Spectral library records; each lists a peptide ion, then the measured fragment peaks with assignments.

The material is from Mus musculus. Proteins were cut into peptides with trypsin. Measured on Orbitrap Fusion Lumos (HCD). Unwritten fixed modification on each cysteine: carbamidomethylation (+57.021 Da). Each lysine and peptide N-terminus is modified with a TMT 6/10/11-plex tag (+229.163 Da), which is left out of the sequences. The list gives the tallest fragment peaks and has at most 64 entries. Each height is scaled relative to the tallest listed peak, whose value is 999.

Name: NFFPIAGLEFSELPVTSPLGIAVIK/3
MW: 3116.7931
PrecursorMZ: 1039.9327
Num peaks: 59
104.907 88
110.215 91
111.307 109
112.839 81
113.301 102
114.849 91
118.368 113
119.863 107
120.080 286 imm(F)
125.805 113
134.574 94
146.808 132
153.646 104
169.133 200 int. PV-CO
171.112 123 int. GL
175.126 132
178.241 286
178.248 572
180.063 110
197.127 148 int. PV
206.088 122
230.169 186 intact tag
246.534 122
247.798 118
268.164 150 int. PLG
269.428 141
298.175 178 int. PVT
311.930 132
315.159 123
322.832 151
344.211 292 b1
353.254 142
368.203 271
374.427 137
376.274 346 y1
414.279 135
419.951 161
460.263 231
488.772 198
489.359 330 y2
491.279 379 b2
548.260 169
588.426 323 y3
638.348 964 b3
659.463 467 y4
768.601 148
820.490 256 a5
829.567 341 y6
841.295 142
848.483 512 b5
919.523 455 b6
976.545 999 b7
1090.629 192
1126.735 201 y9
1251.447 155
1537.328 152
1901.535 150
1977.148 189
1977.343 323
Probability: 0.99